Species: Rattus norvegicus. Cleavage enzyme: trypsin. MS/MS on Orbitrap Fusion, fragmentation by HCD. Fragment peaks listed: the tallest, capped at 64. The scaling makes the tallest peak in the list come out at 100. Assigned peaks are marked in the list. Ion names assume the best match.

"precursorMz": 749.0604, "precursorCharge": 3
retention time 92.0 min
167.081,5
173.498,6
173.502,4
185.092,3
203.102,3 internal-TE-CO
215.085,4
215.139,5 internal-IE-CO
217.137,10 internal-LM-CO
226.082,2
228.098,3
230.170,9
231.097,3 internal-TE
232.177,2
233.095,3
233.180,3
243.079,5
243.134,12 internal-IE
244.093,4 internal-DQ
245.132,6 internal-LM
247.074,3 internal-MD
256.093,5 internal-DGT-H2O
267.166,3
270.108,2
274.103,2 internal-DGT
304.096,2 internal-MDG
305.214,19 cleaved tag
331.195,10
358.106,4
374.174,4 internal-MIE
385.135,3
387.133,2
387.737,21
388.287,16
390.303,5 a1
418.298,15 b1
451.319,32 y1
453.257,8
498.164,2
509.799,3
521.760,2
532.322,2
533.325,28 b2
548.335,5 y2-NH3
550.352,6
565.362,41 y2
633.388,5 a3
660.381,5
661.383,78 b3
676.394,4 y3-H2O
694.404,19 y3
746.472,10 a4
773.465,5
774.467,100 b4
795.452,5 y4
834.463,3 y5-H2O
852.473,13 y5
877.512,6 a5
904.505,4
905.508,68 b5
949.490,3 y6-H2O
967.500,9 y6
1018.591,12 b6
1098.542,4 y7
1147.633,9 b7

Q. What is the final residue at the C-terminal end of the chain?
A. K, that is, lysine.

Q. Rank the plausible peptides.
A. (+304.21)-IDQLMIEMDGTENK(+304.21) (prob. 99%)

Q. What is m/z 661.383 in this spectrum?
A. m/z 661.383 is labelled b3, which refers to the first 3 residues (IDQ), charge 1+.

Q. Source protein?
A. Alpha-enolase (Eno1, P04764), residues 90 to 103 (other genes whose proteins hold it: 4).

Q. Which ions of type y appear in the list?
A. y1, y2, y3, y4, y5, y6 and y7.

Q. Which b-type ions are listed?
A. b1, b2, b3, b4, b5, b6 and b7.